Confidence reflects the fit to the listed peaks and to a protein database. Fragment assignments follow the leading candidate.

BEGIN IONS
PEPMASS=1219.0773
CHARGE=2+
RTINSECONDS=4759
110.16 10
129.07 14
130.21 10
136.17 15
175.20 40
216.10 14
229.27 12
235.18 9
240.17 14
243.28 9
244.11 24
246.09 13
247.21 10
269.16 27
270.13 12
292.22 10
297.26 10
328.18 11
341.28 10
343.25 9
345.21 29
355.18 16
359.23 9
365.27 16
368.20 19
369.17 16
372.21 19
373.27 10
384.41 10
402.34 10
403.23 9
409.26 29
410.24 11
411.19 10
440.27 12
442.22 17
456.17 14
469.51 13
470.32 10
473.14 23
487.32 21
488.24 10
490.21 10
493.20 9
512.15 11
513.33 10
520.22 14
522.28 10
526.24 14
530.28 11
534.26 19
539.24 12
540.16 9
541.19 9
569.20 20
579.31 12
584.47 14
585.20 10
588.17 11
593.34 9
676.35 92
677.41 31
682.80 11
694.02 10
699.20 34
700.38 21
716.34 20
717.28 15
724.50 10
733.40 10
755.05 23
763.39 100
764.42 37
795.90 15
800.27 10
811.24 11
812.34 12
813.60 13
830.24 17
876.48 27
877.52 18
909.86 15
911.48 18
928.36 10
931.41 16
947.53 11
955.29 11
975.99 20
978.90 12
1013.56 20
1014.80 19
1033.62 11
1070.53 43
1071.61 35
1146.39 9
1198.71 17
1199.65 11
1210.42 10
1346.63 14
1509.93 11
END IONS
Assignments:
763.39	y7
676.35	y6
1070.53	y10
175.20	y1
764.42	y7 isotope
1071.61	y10 isotope
699.20	b7-NH3
677.41	y6 isotope
409.26	y3
876.48	y8
244.11	b2
487.32	b4
716.34	b7
975.99	y18²⁺
1013.56	y9
372.21	b3
877.52	y8 isotope
911.48	b9-NH3
355.18	b3-NH3
136.17	immonium Y
216.10	a2
526.24	b5-H2O
1346.63	y12
246.09	y2
579.31	y5
812.34	b8-NH3
947.53	y17²⁺
1199.65	y11
410.24	y3 isotope
1033.62	y19²⁺
110.16	immonium H
522.28	y4
928.36	b9
Interpretation: NEQDGGDLVYFQ[+0.9840]GHISPGIYAR
Confidence: 95%
Formula: C108H157N29O36; Calculated mass: 2436.1346 Da; Explained intensity: 48%; Backbone bonds with an ion: 18 of 21; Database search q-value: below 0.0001; Observed mass: 2436.140 Da; Residues the ladder does not order: N1-E2, G6-D7, L8-V9

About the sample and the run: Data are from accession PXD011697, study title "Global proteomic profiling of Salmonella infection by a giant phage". Sample species: Salmonella phage SPN3US. Sample conditions: material: cells; medium: M9CA medium with glucose. Digestion protease: trypsin. Instrument used: Orbitrap Fusion Lumos. Fragment tolerance: 0.5 m/z.